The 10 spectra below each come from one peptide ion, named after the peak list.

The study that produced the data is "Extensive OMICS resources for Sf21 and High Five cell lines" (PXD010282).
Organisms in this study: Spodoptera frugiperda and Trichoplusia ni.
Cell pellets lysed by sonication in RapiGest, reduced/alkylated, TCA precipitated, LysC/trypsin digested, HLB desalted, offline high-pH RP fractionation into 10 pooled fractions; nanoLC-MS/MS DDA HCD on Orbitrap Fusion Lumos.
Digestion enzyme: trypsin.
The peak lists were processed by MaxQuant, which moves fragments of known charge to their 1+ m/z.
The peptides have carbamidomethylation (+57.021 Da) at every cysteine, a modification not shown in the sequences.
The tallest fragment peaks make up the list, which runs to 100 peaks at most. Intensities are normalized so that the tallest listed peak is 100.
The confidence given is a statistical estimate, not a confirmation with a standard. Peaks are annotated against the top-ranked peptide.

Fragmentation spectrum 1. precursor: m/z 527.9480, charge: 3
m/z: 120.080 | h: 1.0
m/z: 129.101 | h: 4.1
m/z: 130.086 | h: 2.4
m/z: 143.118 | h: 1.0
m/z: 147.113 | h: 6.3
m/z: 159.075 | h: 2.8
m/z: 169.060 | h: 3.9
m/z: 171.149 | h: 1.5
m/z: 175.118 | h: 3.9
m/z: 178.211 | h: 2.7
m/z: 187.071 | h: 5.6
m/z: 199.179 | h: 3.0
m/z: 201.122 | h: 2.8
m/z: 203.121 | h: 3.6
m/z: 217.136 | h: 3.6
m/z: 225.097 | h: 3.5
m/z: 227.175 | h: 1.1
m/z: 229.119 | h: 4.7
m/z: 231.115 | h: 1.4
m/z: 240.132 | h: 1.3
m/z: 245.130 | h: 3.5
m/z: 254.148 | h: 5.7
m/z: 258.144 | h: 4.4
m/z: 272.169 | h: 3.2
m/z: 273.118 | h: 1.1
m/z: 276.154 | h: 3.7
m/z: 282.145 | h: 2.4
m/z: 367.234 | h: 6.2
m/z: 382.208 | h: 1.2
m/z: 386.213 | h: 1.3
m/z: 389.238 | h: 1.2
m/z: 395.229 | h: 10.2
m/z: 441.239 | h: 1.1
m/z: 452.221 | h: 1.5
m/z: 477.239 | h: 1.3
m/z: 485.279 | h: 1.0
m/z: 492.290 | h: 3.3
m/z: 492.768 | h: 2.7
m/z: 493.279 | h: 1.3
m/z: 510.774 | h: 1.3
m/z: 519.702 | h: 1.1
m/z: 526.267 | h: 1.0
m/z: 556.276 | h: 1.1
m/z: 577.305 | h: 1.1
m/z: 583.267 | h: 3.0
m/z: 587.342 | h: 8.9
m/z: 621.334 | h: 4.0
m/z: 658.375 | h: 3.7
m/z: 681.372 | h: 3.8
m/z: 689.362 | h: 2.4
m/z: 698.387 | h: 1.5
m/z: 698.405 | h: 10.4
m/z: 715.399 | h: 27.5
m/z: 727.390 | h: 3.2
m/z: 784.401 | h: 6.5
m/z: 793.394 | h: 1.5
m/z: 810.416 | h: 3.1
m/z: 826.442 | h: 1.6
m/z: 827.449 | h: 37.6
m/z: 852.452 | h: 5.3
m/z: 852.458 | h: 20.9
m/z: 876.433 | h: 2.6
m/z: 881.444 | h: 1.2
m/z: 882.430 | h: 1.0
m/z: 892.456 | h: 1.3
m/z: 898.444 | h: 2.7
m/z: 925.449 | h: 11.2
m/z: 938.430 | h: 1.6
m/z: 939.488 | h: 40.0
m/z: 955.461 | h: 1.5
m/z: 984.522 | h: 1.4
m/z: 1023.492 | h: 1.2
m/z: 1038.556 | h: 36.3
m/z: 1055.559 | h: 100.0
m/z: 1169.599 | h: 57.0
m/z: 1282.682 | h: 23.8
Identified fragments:
147.113 → y1 +K
276.154 → y2 +E
389.238 → y3 +L
587.342 → y5 +PT
658.375 → y6 +A
715.399 → y7 +G
852.458 → y8 +H
939.488 → y9 +S
1038.556 → y10 +V
1169.599 → y11 +M
1282.682 → y12 +L
698.387 → y13^2 +L
187.071 → b2 +EG
129.101 → y1-18
130.086 → y1-17
258.144 → y2-18
510.774 → y10-18^2
169.060 → b2-18
282.145 → b3-18
395.229 → b4-18
526.267 → b5-18
159.075 → a2
199.179 → int(LL-28)
203.121 → int(MV-28)
217.136 → int(LM-28)
225.097 → int(SH)
227.175 → int(LL)
231.115 → int(MV)
245.130 → int(LM)
Possible peptides:
- EGLLMVSHGAPTLEK 0.99
Molecular formula: C69H116N18O22S
Calculated monoisotopic mass: 1580.8232 Da
Backbone bonds with an ion: 12 of 14
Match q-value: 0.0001

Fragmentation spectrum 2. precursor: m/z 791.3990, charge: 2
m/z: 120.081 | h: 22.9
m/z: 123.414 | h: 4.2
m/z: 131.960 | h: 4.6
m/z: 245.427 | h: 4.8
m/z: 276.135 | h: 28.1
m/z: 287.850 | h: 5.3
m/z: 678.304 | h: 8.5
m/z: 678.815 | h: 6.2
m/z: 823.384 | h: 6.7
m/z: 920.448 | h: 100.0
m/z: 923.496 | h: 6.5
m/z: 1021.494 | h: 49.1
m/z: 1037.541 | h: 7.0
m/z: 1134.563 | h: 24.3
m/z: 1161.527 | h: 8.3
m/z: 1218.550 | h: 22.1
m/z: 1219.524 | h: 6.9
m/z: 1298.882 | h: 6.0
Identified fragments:
823.384 → y7
920.448 → y8 +P
1021.494 → y9 +T
1134.563 → y10 +L
276.135 → int(FQ)
120.081 → F immonium
Possible peptides:
- TAFQLTPEGNTQFK 0.90
Molecular formula: C71H108N18O23
Calculated monoisotopic mass: 1580.7835 Da
Backbone bonds with an ion: 4 of 13
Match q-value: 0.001

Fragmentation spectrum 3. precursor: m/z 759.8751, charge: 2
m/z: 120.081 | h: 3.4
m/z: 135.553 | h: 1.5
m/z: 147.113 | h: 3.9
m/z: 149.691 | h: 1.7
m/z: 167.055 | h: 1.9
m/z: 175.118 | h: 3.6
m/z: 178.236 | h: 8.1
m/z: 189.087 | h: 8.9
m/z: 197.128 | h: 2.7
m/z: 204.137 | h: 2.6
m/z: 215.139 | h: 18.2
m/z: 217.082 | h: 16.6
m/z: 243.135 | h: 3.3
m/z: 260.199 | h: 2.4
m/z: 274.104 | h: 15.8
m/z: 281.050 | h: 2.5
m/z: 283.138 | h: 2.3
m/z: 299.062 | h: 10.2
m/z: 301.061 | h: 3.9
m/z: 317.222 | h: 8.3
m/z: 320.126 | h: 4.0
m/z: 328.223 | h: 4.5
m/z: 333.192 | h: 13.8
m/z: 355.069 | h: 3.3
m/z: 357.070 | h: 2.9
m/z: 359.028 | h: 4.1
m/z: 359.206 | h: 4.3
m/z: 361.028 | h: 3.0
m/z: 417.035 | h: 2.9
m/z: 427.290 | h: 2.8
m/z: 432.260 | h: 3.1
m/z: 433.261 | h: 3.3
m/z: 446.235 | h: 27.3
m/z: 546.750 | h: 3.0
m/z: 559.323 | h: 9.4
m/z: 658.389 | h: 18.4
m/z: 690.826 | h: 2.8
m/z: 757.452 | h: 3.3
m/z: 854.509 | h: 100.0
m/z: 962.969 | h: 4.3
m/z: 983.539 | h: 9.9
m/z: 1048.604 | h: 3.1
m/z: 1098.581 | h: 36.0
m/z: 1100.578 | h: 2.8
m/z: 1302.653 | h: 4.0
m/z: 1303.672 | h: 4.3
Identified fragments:
175.118 → y1 +R
359.206 → y3 +PS
446.235 → y4 +S
559.323 → y5 +I
658.389 → y6 +V
757.452 → y7 +V
854.509 → y8 +P
983.539 → y9 +E
1098.581 → y10 +D
1302.653 → y12 +GF
217.082 → b2 +SE
274.104 → b3 +G
189.087 → a2
197.128 → int(PV)
320.126 → int(GFD)
120.081 → F immonium
Possible peptides:
- SEGFDEPVVISPSR 0.99
Molecular formula: C66H103N17O24
Calculated monoisotopic mass: 1517.7362 Da
Backbone bonds with an ion: 11 of 13
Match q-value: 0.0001

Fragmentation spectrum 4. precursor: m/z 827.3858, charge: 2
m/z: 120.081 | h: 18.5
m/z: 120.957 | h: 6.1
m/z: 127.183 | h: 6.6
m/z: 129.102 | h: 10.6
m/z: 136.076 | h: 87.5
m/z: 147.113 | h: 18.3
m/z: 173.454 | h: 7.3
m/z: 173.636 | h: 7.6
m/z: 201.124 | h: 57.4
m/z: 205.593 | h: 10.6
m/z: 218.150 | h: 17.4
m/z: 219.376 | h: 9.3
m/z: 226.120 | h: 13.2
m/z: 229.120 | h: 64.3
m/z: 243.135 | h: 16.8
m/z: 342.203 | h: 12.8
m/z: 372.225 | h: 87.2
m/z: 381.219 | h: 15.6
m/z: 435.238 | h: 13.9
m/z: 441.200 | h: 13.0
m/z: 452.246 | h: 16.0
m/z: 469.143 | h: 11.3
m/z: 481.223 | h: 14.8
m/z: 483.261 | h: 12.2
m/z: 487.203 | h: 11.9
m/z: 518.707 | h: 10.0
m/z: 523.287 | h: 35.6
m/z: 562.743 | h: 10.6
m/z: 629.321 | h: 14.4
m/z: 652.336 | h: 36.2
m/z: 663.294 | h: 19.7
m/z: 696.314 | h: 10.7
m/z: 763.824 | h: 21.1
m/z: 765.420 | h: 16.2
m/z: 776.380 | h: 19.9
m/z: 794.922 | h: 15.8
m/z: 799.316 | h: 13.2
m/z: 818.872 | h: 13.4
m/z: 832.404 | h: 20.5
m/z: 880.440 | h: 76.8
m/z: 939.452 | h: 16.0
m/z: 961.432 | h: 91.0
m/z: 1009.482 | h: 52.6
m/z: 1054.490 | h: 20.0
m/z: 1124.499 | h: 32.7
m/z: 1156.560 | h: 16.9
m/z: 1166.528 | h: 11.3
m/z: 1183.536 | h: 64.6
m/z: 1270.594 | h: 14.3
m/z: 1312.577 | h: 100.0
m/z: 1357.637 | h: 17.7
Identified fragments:
147.113 → y1 +K
372.225 → y3 +PQ
629.321 → y5 +EQ
939.452 → y7 +YF
1054.490 → y8 +D
1183.536 → y9 +E
1312.577 → y10 +E
229.120 → b2 +DL
342.203 → b3 +I
129.102 → y1-18
483.261 → y4-17
201.124 → a2
818.872 → precursor-17^2
226.120 → int(QP)
243.135 → int(IE)
487.203 → int(IEED)
120.081 → F immonium
136.076 → Y immonium
Possible peptides:
- DLIEEDYFEQPQK 0.99
Molecular formula: C74H108N16O27
Calculated monoisotopic mass: 1652.7570 Da
Backbone bonds with an ion: 8 of 12
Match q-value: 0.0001

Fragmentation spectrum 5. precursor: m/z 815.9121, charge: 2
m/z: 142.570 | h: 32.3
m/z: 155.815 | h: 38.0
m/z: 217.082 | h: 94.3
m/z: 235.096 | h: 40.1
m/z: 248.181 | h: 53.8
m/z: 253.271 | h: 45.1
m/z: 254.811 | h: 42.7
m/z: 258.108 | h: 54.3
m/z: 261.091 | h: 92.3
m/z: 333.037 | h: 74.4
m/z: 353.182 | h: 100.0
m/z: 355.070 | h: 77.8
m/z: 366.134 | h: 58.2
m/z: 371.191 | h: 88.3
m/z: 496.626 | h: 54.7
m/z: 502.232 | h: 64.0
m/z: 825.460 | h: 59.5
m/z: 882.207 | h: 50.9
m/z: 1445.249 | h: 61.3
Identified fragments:
235.096 → y2 +ES
366.134 → y3 +M
258.108 → b2 +EQ
371.191 → b3 +L
502.232 → b4 +M
825.460 → b7 +PLL
217.082 → y2-18
353.182 → b3-18
261.091 → int(ME)
Possible peptides:
- EQLMPLLQQAIMES 0.90
Molecular formula: C70H119N17O23S2
Calculated monoisotopic mass: 1629.8106 Da
Backbone bonds with an ion: 6 of 13
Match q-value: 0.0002

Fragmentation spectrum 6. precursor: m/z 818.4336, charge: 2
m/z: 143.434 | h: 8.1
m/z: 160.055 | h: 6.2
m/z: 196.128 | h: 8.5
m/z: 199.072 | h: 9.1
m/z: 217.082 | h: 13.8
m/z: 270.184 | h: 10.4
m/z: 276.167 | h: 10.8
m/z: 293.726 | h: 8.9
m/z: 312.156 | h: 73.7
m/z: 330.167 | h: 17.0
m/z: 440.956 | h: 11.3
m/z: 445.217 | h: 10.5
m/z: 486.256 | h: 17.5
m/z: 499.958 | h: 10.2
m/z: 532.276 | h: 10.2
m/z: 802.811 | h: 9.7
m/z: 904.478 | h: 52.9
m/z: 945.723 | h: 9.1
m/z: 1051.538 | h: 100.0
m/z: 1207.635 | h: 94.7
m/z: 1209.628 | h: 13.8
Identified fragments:
532.276 → y5
904.478 → y9
1051.538 → y10 +F
1207.635 → y12 +GV
217.082 → b2 +DT
330.167 → b3 +L
486.256 → b5 +VG
199.072 → b2-18
312.156 → b3-18
270.184 → int(LVG)
Possible peptides:
- DTLVGVFGLTTAQGEK 0.90
Molecular formula: C72H118N18O25
Calculated monoisotopic mass: 1634.8516 Da
Backbone bonds with an ion: 7 of 15
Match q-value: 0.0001

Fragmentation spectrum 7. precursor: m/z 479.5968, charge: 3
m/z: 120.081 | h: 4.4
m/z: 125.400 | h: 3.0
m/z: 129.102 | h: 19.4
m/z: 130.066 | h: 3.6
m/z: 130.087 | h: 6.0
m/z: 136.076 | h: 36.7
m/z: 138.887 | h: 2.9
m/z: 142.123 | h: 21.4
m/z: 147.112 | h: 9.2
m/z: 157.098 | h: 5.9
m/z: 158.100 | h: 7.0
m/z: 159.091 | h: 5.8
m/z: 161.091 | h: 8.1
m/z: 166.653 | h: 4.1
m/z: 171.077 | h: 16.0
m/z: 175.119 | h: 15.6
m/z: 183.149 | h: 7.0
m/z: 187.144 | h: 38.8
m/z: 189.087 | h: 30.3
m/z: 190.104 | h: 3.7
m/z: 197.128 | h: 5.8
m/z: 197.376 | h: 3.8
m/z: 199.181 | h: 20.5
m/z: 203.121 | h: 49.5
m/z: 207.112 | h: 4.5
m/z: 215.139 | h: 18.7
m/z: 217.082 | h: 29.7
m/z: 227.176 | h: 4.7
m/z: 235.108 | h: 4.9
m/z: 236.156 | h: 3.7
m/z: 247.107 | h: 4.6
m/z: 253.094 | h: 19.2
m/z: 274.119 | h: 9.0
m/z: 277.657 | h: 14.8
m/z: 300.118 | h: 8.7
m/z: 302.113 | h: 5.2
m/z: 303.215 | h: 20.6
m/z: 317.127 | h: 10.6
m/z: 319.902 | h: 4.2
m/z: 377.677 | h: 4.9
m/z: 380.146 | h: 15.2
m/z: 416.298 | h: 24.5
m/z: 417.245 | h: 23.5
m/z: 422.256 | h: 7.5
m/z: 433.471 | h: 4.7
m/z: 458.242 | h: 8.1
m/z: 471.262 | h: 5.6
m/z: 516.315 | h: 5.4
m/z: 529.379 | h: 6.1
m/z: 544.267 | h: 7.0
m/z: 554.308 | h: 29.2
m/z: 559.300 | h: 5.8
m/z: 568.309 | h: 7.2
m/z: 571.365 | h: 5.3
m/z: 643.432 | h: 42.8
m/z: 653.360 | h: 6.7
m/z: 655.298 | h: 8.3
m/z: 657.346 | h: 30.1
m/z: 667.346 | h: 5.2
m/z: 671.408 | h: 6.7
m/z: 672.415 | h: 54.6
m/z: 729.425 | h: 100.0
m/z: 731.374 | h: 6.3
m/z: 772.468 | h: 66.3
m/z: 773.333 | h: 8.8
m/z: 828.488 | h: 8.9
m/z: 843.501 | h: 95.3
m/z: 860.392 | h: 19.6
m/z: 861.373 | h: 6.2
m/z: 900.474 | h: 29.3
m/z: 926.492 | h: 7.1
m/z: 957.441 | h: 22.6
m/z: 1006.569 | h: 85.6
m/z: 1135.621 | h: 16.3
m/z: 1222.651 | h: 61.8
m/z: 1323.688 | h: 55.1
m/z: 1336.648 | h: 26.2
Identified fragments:
147.112 → y1 +K
303.215 → y2 +R
416.298 → y3 +I
529.379 → y4 +I
643.432 → y5 +N
772.468 → y6 +E
843.501 → y7 +A
422.256 → y7^2
1006.569 → y8 +Y
1135.621 → y9 +E
568.309 → y9^2
1222.651 → y10 +S
1323.688 → y11 +T
215.139 → b2 +IT
129.102 → y1-18
130.087 → y1-17
559.300 → y9-18^2
197.128 → b2-18
187.144 → a2
161.091 → int(TS-28)
171.077 → int(TS-18)
189.087 → int(TS)
199.181 → int(II-28)
207.112 → int(YA-28)
217.082 → int(SE)
227.176 → int(II)
235.108 → int(YA)
380.146 → int(SEY)
136.076 → Y immonium
Possible peptides:
- ITSEYAENIIRK 0.99
Molecular formula: C63H105N17O21
Calculated monoisotopic mass: 1435.7671 Da
Backbone bonds with an ion: 11 of 11
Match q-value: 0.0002

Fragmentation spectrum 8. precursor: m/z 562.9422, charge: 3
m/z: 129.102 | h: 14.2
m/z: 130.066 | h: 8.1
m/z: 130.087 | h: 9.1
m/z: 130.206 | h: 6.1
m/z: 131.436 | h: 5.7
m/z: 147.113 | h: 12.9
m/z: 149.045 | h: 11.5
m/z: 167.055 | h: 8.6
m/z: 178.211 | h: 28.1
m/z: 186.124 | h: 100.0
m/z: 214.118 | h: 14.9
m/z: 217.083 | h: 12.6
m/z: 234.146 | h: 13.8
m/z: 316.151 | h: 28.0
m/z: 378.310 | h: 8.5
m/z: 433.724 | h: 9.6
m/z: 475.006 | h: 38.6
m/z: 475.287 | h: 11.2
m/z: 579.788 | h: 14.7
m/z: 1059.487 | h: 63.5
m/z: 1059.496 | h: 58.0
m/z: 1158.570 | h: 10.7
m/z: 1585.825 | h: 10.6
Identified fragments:
147.113 → y1 +K
234.146 → y2 +S
475.287 → y5 +AGI
1059.487 → y10
214.118 → b2 +NV
129.102 → y1-18
130.087 → y1-17
186.124 → a2
217.083 → int(TD)
316.151 → int(VTD)
Possible peptides:
- NVTDVVDTCHAAGISK 0.90
Molecular formula: C69H115N21O26S
Calculated monoisotopic mass: 1685.8043 Da
Backbone bonds with an ion: 5 of 15
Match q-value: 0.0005

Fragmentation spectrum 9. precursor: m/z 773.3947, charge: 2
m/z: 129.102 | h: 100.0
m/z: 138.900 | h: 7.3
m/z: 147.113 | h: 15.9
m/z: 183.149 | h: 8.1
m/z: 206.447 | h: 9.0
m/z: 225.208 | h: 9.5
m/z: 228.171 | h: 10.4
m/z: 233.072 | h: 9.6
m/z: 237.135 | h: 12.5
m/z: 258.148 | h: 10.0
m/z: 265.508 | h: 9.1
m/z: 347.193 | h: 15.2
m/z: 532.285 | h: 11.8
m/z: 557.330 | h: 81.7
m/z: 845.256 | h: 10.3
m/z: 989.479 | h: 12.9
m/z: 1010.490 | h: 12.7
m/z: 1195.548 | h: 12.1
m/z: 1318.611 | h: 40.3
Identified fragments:
147.113 → y1 +K
347.193 → y3 +AE
557.330 → y5 +PI
1318.611 → y12
228.171 → b2 +VK
129.102 → y1-18
258.148 → y2-18
Possible peptides:
- VKDAESDLMPIAEK 0.90
Molecular formula: C66H112N16O24S
Calculated monoisotopic mass: 1544.7756 Da
Backbone bonds with an ion: 4 of 13
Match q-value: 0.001

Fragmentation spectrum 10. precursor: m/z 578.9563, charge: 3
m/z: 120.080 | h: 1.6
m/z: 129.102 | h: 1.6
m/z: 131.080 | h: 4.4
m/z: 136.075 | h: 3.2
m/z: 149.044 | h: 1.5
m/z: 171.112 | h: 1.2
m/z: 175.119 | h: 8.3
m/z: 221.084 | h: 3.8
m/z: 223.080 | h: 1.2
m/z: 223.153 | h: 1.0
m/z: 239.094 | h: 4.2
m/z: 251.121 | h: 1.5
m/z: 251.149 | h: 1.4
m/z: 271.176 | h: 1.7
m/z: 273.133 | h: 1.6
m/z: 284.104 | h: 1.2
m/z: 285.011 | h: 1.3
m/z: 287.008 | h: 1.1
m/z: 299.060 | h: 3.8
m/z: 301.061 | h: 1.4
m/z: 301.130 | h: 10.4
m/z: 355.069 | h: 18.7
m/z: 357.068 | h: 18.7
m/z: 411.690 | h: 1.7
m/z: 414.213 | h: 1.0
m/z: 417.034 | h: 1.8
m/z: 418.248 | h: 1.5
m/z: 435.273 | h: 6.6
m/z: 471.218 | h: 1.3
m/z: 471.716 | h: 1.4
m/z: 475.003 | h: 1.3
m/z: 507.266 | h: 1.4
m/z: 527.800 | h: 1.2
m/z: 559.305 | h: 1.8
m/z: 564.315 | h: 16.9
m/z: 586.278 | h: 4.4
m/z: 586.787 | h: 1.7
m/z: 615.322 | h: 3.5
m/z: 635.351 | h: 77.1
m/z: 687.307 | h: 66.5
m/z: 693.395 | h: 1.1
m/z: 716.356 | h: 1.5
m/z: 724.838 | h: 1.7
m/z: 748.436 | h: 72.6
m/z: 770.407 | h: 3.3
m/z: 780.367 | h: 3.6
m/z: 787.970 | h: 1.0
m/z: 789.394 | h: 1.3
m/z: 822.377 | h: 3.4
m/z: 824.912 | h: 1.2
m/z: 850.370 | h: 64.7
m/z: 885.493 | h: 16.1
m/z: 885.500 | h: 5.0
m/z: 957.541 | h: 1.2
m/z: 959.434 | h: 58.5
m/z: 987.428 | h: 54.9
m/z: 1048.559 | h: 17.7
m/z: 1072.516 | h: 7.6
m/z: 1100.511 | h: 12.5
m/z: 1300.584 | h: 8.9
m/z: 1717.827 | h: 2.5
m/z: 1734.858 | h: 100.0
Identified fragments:
175.119 → y1 +R
435.273 → y3 +FI
564.315 → y4 +E
635.351 → y5 +A
748.436 → y6 +L
885.493 → y7 +H
1048.559 → y8 +Y
687.307 → b6
850.370 → b7 +Y
987.428 → b8 +H
1100.511 → b9 +L
586.278 → b10^2 +A
1300.584 → b11 +E
271.176 → y2-17
418.248 → y3-17
716.356 → y11-17^2
131.080 → a2
822.377 → a7
959.434 → a8
1072.516 → a9
1734.858 → precursor
251.149 → int(HL)
273.133 → int(YH-28)
301.130 → int(YH)
414.213 → int(QRE)
120.080 → F immonium
136.075 → Y immonium
Possible peptides:
- SAQREDYHLAEFIR 0.99
Molecular formula: C76H115N23O24
Calculated monoisotopic mass: 1733.8485 Da
Backbone bonds with an ion: 7 of 13
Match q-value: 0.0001